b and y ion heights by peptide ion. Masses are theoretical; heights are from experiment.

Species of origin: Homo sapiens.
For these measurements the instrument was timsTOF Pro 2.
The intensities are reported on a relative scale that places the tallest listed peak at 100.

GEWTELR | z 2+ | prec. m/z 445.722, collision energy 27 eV
288.203 37 y2
373.151 11 b3
417.246 27 y3
474.198 11 b4
518.293 100 y4
603.241 4 b5
704.373 90 y5

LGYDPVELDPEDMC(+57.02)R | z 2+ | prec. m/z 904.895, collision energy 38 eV
449.203 17 b4
546.256 87 b5
645.324 40 b6
774.367 17 b7
807.312 23 y6
887.451 80 b8
922.339 20 y7
1002.478 100 b9
1035.423 55 y8
1164.466 20 y9

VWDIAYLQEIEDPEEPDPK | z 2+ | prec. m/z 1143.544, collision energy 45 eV
244.166 40 y2
401.182 65 b3
456.245 100 y4
514.266 32 b4
585.288 31 y5
585.303 71 b5
748.366 13 b6
811.383 97 y7
861.451 61 b7
926.410 77 y8
989.509 75 b8
1055.453 14 y9
1118.552 30 b9
1168.537 35 y10
1297.579 13 y11
1425.638 27 y12
1475.705 14 b12

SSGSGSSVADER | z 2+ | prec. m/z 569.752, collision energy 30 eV
304.162 66 y2
319.125 80 b4
419.188 14 y3
490.226 100 y4
550.210 58 b7
589.294 28 y5
649.279 62 b8
676.326 51 y6
763.358 88 y7
820.380 29 y8
835.343 64 b10
907.412 30 y9
964.433 26 y10

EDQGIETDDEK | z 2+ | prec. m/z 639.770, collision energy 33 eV
245.077 66 b2
276.155 94 y2
373.135 42 b3
391.182 77 y3
430.157 100 b4
506.209 56 y4
543.241 67 b5
607.257 66 y5
736.300 91 y6
849.384 89 y7
906.405 66 y8
1034.464 59 y9
1149.491 67 y10

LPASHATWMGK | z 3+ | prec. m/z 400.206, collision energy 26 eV
204.134 42 y2
311.655 42 y5^2+
335.175 43 y3
347.173 28 y6^2+
369.213 14 b4
415.703 90 y7^2+
459.219 34 y8^2+
494.737 55 y9^2+
506.272 23 b5
521.254 100 y4
543.263 57 y10^2+
622.302 75 y5
678.357 13 b7
693.339 52 y6
830.398 34 y7
917.430 28 y8
988.467 7 y9

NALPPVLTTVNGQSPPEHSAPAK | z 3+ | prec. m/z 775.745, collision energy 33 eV
299.171 100 b3
315.203 6 y3
386.240 19 y4
396.224 18 b4
467.243 38 y9^2+
473.272 6 y5
510.759 32 y10^2+
574.788 30 y11^2+
610.331 25 y6
705.429 15 b7
760.379 23 y15^2+
810.902 25 y16^2+
836.426 15 y8
867.444 30 y17^2+
916.979 6 y18^2+
933.479 26 y9
965.505 15 y19^2+
1006.016 8 b20^2+
1014.031 76 y20^2+
1020.511 6 y10
1319.634 13 y13

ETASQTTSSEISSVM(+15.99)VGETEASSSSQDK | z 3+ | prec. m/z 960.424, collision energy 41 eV
517.225 100 b5
564.262 46 y5
662.797 46 y13^2+
738.326 63 y7
809.364 54 y8
938.406 28 y9
1022.427 48 b10

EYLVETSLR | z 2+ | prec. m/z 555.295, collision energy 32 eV
293.113 24 b2
375.235 30 y3
406.197 18 b3
476.283 51 y4
505.266 17 b4
605.325 100 y5
634.308 10 b5
704.394 100 y6
817.478 42 y7
980.541 24 y8

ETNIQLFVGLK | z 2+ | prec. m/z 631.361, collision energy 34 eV
260.197 77 y2
317.218 36 y3
345.140 43 b3
416.287 74 y4
458.225 20 b4
563.355 100 y5
586.283 41 b5
676.439 92 y6
699.367 20 b6
804.498 51 y7
917.582 40 y8
1031.625 28 y9

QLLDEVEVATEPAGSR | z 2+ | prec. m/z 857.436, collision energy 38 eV
242.150 54 b2
355.234 54 b3
470.261 100 b4
487.262 94 y5
599.304 56 b5
616.305 50 y6
698.372 61 b6
717.353 64 y7
788.390 57 y8
827.415 39 b7
887.458 58 y9
926.483 40 b8
1016.501 87 y10
1115.569 24 y11
1359.639 11 y13